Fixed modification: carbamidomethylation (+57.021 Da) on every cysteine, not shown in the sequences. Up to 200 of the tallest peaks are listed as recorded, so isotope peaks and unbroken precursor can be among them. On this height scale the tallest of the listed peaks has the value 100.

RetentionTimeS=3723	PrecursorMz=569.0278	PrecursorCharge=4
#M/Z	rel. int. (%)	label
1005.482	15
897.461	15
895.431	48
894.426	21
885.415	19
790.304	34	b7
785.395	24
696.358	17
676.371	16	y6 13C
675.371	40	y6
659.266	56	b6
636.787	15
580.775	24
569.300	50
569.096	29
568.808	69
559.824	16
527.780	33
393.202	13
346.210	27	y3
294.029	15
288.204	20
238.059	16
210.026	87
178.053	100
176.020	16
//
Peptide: KNEGDDMPKQQAQQTDIAQK
Posterior probability: 0.60
Alternatives: none found
Neutral mass: 2272.082 Da

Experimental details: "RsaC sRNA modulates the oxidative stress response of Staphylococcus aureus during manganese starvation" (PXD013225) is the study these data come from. The origin of the sample is Staphylococcus aureus. Experimental condition: material: cytoplasmic proteins; method: label-free nanoLC-MS/MS. The proteins were cleaved with trypsin.